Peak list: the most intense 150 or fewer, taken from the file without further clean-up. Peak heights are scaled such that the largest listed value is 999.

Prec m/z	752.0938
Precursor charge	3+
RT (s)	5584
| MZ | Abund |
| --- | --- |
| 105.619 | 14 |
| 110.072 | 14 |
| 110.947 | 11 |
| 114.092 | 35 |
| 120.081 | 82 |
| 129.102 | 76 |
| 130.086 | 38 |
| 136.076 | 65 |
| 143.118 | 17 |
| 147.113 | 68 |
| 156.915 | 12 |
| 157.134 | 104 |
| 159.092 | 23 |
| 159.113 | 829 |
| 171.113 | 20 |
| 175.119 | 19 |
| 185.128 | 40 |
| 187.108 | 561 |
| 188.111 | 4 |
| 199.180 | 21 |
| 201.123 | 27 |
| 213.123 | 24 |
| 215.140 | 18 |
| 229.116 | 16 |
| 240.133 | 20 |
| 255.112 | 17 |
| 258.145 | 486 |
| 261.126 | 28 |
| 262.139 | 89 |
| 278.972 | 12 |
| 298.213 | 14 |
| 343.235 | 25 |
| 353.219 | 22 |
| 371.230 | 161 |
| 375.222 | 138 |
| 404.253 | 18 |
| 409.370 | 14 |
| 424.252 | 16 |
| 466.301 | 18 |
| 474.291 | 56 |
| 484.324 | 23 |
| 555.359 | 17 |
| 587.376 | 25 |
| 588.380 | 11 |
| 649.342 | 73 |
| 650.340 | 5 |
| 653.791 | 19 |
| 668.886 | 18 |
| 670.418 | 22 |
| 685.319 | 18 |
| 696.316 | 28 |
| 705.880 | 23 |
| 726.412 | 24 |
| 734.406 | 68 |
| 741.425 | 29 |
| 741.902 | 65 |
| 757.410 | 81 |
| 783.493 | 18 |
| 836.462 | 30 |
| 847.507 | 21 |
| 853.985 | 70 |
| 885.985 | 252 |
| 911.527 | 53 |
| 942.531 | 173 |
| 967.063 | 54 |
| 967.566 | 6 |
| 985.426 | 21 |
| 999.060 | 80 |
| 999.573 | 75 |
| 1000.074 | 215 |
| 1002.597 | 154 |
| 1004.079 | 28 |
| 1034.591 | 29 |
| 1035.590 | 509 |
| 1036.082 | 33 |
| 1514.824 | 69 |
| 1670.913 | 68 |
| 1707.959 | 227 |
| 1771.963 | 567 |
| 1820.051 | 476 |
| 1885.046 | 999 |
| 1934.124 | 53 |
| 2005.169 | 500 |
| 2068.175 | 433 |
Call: SVALITRPPEETLIM(ox)LVLDK
Match confidence: firm
Mods: oxidation on M15
Chemical formula: C101H176N24O31S
Calculated monoisotopic mass: 2253.2654 Da
Explained intensity: 53%
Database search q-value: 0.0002
From protein: AT22944p (tous, Q8IHA3)
Protein positions: 135-154
Precursor neutral mass: 2253.260 Da
Order taken from the database: S1-V2, T6-R7, P8-L13
Assignments: 129.102 [y1-H2O]; 130.086 [y1-NH3]; 143.118 [internal VA-CO]; 147.113 [y1]; 157.134 [internal AL-CO]; 159.113 [a2]; 171.113 [internal VA]; 185.128 [internal AL]; 187.108 [b2]; 188.111 [b2 iso1]; 201.123 [internal LD-CO]; 215.140 [internal IT]; 229.116 [internal LD]; 240.133 [b3-H2O]; 258.145 [b3]; 261.126 [internal IM(ox)]; 262.139 [y2]; 298.213 [internal ALI]; 343.235 [a4]; 353.219 [b4-H2O]; 371.230 [b4]; 375.222 [y3]; 424.252 [y7^2]; 466.301 [b5-H2O]; 474.291 [y4]; 484.324 [internal LITR]; 587.376 [y5]; 588.380 [y5 iso1]; 670.418 [y6-CH4SO]; 734.406 [y6]; 757.410 [y13^2]; 783.493 [y7-CH4SO]; 847.507 [y7]; 853.985 [y15-CH4SO^2]; 885.985 [y15^2]; 942.531 [y16^2]; 999.060 [y17^2]; 1002.597 [y18-CH4SO^2]; 1034.591 [y18^2]; 1820.051 [y16-CH4SO]; 2068.175 [y18]

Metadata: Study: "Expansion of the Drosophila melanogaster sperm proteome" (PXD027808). organism=Drosophila melanogaster. The sample: strain: w1118; material: sperm from seminal vesicles; time: 7 days old; medium: cornmeal medium. Proteolysis: trypsin. Recorded on Q Exactive.